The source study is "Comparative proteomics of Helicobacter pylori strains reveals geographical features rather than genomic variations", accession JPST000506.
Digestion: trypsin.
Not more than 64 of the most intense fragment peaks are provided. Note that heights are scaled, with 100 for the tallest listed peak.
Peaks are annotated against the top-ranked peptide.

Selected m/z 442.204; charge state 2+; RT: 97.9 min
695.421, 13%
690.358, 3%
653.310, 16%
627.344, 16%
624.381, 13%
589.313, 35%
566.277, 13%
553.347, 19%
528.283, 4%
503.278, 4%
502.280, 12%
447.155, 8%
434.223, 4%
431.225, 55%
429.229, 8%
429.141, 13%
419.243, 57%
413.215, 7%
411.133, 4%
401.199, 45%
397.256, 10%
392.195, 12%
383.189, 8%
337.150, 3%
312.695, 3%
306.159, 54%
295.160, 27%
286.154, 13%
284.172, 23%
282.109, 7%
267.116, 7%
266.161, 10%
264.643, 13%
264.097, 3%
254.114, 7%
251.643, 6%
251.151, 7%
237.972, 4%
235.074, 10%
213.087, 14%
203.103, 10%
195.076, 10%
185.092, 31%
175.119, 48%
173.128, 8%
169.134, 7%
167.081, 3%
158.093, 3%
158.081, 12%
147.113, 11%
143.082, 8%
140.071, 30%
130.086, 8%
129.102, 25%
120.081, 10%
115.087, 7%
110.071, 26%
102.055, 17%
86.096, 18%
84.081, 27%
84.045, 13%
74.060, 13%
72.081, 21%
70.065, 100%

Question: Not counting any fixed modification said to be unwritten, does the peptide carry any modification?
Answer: Yes. Modification entry: oxidation on M4.

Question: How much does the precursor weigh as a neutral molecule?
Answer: 882.393 Da. Working: subtract the proton mass 1.00728 from the m/z, then multiply by 2.

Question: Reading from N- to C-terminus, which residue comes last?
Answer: Arginine, written R.

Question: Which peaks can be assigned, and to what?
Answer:
y1 +R: 175.119
y2 +M: 306.159
y3 +L: 419.243
y4 +M(+15.99): 566.277
y5 +S: 653.310
y1-NH3: 158.093
y4-CH4SO: 502.280
y5-CH4SO: 589.313
y6-CH4SO: 690.358
b2-H2O: 213.087
b4-H2O: 447.155
a1: 102.055
a2: 203.103
imm(T): 74.060
imm(E-H2O): 84.045
imm(L/I): 86.096

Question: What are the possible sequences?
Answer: ETSM(+15.99)LMR 0.99

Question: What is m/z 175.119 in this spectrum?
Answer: m/z 175.119 represents y1, namely the last residue (R), charge 1+.

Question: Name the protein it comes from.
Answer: Cytotoxin associated protein A (cagA, Q14U67, Helicobacter pylori), residues 1114 to 1120.

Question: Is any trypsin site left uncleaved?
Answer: There are none.